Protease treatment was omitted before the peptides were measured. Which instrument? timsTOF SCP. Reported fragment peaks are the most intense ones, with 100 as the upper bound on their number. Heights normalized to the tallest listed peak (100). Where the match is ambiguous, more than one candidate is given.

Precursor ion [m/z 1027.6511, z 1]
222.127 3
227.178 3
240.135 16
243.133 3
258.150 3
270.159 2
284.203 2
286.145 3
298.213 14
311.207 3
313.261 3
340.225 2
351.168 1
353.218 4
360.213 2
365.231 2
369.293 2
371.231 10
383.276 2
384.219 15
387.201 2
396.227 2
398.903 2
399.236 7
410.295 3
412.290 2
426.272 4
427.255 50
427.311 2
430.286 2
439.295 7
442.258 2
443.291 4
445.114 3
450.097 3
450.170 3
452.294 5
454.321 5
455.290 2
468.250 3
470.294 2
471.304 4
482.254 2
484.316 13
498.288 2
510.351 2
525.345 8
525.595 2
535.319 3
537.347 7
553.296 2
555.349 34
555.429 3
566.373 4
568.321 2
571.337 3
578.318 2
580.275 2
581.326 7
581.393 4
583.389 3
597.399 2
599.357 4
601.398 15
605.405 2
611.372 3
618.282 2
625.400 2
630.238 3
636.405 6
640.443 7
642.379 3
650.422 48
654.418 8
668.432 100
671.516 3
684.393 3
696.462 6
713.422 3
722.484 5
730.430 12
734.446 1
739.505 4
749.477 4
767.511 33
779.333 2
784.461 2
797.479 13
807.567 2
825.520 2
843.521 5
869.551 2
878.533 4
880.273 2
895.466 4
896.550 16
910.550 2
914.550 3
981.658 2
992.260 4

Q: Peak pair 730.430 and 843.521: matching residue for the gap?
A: The gap is 113.091, which matches leucine or isoleucine (L/I), residue mass 113.084.

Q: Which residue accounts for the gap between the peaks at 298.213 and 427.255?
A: Subtraction gives 129.042, which matches the residue mass of glutamate (E) (129.043).

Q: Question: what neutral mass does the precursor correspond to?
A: Neutral mass = 1 × (m/z − 1.00728) = 1026.644 Da.

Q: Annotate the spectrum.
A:
- 360.213: y3 +VEL
- 601.398: y5 +KL
- 730.430: y6 +E
- 843.521: y7 +I
- 298.213: b3 +ALI
- 427.255: b4 +E
- 555.349: b5 +K
- 668.432: b6 +L
- 767.511: b7 +V
- 896.550: b8 +E
- 243.133: y2-H2O
- 455.290: y4-H2O
- 583.389: y5-H2O
- 713.422: y6-NH3
- 825.520: y7-H2O
- 537.347: b5-H2O
- 650.422: b6-H2O
- 749.477: b7-H2O
- 878.533: b8-H2O
- 640.443: a6
- 739.505: a7
- 227.178: int LI
- 240.135: int EK-H2O
- 258.150: int EK
- 353.218: int IEK-H2O
- 371.231: int IEK
- 470.294: int EKLV
- 484.316: int LIEK

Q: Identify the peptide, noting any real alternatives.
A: ALIEKLVEL
Chance of being right: 99%
Competing matches: none close

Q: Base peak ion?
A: Identity of m/z 668.432: b6 - the first 6 residues (ALIEKL), charge 1+.

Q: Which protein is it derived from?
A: DNA polymerase alpha subunit B (POLA2, Q14181), residues 22 to 30.

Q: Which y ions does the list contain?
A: y3, y5, y6 and y7.